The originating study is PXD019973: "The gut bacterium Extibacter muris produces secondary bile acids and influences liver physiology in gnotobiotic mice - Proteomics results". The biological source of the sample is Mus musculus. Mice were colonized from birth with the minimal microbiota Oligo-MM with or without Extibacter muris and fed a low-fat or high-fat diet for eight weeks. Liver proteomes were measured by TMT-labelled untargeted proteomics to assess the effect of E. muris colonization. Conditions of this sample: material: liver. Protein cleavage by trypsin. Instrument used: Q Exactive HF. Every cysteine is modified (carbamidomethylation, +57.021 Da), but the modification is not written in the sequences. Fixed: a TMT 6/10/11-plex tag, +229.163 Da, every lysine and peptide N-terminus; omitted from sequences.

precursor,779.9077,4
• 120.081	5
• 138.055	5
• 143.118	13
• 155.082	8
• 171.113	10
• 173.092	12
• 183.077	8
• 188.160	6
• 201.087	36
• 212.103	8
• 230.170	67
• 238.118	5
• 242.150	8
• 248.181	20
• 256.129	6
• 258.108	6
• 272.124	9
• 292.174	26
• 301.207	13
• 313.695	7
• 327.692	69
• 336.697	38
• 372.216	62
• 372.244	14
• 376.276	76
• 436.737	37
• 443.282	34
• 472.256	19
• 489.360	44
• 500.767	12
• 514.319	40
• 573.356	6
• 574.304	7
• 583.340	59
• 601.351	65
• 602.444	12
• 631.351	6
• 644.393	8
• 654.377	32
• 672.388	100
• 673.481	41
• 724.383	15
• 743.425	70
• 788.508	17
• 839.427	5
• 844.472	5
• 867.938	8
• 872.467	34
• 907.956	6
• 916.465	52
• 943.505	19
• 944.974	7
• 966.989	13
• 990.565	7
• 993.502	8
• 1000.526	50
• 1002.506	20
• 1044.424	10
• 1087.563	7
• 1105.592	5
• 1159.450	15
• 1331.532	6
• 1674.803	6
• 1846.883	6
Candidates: {"AAAASAAEAGIATPGTEGERDSDDALLK": "99%"}
Mods: only the fixed ones
Mass error: -0.7 ppm
Share of listed intensity explained: 74%
Bonds covered: 24 of 27
Order not fixed by the main ion series: T16-E17, G18-E19, S22-D23
Labelled peaks:
672.39: b6
376.28: y1
743.43: b7
230.17: intact tag
601.35: b5
583.34: b5-H2O
916.47: y15++
1000.53: b10
489.36: y2
673.48: y4
514.32: b4
201.09: int(AE)
443.28: b3
872.47: b8
654.38: b6-H2O
1002.51: y17++
943.51: b9
788.51: y5
724.38: y11++
372.24: b2
966.99: y16++
301.21: b1
143.12: int(GI-CO)
602.44: y3
173.09: int(AT)
171.11: int(GI)
272.12: int(AAE)
242.15: int(AGI)
644.39: a6
867.94: y14++
155.08: int(PG)
183.08: int(AE-H2O)
993.50: y17-H2O++
990.57: y7
1087.56: y19++
573.36: a5
258.11: int(EAG)
907.96: y15-NH3++
631.35: y9++
256.13: int(TPG)
1105.59: y8
238.12: int(TPG-H2O)
839.43: y13++
844.47: a8